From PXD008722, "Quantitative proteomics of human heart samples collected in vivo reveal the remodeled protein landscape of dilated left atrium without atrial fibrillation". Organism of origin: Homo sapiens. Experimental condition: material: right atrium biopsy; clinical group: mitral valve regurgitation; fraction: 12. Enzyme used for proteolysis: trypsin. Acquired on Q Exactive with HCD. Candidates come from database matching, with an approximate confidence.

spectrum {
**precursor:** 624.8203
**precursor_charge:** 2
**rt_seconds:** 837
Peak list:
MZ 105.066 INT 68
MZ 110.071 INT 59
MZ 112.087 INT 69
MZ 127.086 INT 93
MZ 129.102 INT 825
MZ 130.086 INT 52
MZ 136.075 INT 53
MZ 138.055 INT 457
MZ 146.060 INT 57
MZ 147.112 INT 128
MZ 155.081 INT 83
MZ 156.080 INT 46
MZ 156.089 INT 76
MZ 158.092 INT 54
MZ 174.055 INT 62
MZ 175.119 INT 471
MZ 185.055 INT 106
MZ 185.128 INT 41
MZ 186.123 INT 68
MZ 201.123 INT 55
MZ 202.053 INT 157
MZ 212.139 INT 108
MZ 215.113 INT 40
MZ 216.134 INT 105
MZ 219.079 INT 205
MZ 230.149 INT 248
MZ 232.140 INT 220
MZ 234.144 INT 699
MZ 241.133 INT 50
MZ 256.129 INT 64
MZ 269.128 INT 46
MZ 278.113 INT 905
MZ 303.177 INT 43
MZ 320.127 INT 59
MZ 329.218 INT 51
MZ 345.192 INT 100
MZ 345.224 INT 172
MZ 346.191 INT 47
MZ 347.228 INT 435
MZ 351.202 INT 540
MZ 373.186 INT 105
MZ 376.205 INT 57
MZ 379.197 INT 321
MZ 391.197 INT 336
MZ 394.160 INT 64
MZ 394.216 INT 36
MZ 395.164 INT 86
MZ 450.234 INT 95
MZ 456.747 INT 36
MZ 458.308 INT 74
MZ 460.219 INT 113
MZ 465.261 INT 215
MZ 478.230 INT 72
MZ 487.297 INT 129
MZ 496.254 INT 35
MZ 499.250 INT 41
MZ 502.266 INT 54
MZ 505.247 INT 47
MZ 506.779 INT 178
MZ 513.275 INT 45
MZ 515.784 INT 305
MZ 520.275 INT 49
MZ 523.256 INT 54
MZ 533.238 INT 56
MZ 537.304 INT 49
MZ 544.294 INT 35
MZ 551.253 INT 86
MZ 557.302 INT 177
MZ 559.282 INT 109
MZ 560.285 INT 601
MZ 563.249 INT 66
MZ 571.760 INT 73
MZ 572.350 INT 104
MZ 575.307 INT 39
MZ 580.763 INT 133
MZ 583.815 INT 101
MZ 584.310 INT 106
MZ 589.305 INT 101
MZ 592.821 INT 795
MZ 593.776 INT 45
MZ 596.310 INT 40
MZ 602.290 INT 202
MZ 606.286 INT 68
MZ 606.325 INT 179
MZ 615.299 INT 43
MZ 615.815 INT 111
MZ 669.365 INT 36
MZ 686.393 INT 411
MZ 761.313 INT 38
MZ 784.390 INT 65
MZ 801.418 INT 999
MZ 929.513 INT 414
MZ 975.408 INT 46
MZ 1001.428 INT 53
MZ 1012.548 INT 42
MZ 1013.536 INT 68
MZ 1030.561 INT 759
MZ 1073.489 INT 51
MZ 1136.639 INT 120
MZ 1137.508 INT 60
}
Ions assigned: 175.119 (y(1) +R), 232.140 (y(2) +G), 345.224 (y(3) +L), 458.308 (y(4) +L), 572.350 (y(5) +N), 686.393 (y(6) +N), 801.418 (y(7) +D), 929.513 (y(8) +K), 465.261 (y(8)²⁺), 1030.561 (y(9) +T), 515.784 (y(9)²⁺), 589.305 (y(10)²⁺ +M[Oxidation]), 219.079 (b(2) +AM[Oxidation]), 320.127 (b(3) +T), 563.249 (b(5) +KD), 158.092 (y(1)-NH3), 215.113 (y(2)-NH3), 669.365 (y(6)-NH3), 784.390 (y(7)-NH3), 456.747 (y(8)-NH3²⁺), 1012.548 (y(9)-H2O), 1013.536 (y(9)-NH3), 506.779 (y(9)-H2O²⁺), 557.302 (y(10)-CH4SO²⁺), 155.081 (b(2)-CH4SO), 256.129 (b(3)-CH4SO), 499.250 (b(5)-CH4SO), 592.821 (precursor-CH4SO²⁺), 615.815 (precursor-H2O²⁺), 112.087 (immonium R-NH3)
Suggested sequence: AM[Oxidation]TKDNNLLGR
Confidence: 0.99
Mods: oxidation on M2; Chemical formula: C50H89N17O18S; Cleavages seen: 10 of 10; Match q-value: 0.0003; Precursor neutral mass: 1247.626 Da